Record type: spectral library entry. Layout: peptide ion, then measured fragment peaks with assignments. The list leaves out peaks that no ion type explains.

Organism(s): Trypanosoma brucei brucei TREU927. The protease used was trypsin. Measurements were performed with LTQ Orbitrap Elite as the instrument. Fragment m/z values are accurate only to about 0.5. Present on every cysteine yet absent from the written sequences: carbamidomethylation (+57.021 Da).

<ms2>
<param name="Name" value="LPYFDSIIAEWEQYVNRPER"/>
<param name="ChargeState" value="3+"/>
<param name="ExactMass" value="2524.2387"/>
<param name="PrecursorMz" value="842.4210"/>
<mzs>374.12 401.26 521.24 557.42 636.35 688.91 705.28 723.28 789.34 805.02 901.96 945.81 1003.41 1076.49 1158.39 1206.56</mzs>
<intensities>3 3 4 4 5 7 4 4 15 100 4 30 67 35 90 9</intensities>
<assignment>"b3" "y3" "b4" "y4" "b5" "y10(2+)" "b6-18" "b6" "y12(2+)" "y19(3+)" "y14(2+)" "y15(2+)" "y16(2+)" "y17(2+)" "y18(2+)" "y19(2+)"</assignment>
</ms2>
Probability correct: 99%

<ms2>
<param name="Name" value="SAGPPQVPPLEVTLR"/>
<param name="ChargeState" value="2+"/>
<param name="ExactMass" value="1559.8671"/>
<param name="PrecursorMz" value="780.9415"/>
<mzs>389.22 488.26 538.32 609.37 619.35 637.36 638.38 673.56 702.07 737.61 827.63 924.60 925.60 944.58 1023.69 1024.68 1056.78 1057.61 1248.78 1249.82</mzs>
<intensities>2 2 3 3 9 27 7 41 23 3 3 100 32 1 10 4 24 6 6 3</intensities>
<assignment>"y3" "y4" "b6" "a7" "b7-18" "b7" "b7 M+1" "y12(2+)" "y13(2+)" "y14(2+)" "y7" "y8" "y8 M+1" "b10" "y9" "y9 M+1" "b11-17" "b11-17 M+1" "y11" "y11 M+1"</assignment>
</ms2>
Probability correct: 99%

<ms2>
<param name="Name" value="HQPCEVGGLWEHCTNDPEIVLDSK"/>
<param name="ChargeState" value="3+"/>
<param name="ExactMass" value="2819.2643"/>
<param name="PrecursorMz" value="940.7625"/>
<mzs>561.42 716.18 764.72 796.11 883.41 884.42 889.19 900.51 901.61 903.57 922.13 961.24 1035.77 1085.50 1130.72 1180.30 1230.66 1236.76 1269.44 1278.32 1390.71 1391.64 1920.77</mzs>
<intensities>3 2 2 3 4 1 9 21 6 2 3 12 7 3 4 6 4 3 8 100 3 2 1</intensities>
<assignment>"y5" "b12(2+)" "y13(2+)" "b13(2+)" "y8-17" "y8-17 M+1" "y23-18(3+)" "y8" "y8 M+1" "b15(2+)" "y15(2+)" "b16(2+)" "y18(2+)" "y19(2+)" "b19(2+)" "b20(2+)" "y11" "b21(2+)" "y22-18(2+)" "y22(2+)" "y12" "y12 M+1" "b16"</assignment>
</ms2>
Probability correct: 99%

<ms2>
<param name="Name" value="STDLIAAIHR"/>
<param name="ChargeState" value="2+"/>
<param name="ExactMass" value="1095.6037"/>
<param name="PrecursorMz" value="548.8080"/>
<mzs>171.08 175.13 286.12 304.15 312.10 389.17 397.35 399.19 417.18 425.25 426.32 454.92 496.29 497.41 502.30 505.36 512.22 530.35 539.86 567.35 568.34 601.35 672.39 680.45 681.57 793.58 908.44 909.48 922.42 923.46</mzs>
<intensities>5 12 14 36 22 13 9 11 38 33 5 31 41 10 10 7 13 36 60 100 28 8 9 52 12 10 10 5 9 6</intensities>
<assignment>"b2-18" "y1" "b3-18" "b3" "y2" "a4" "y7(2+)" "b4-18" "b4" "y3" "y3 M+1" "y8(2+)" "y4" "y4 M+1" "a5" "y9(2+)" "b5-18" "b5" "prec-18(2+)" "y5" "y5 M+1" "b6" "b7" "y6" "y6 M+1" "y7" "y8" "y8 M+1" "b9" "b9 M+1"</assignment>
</ms2>
Probability correct: 99%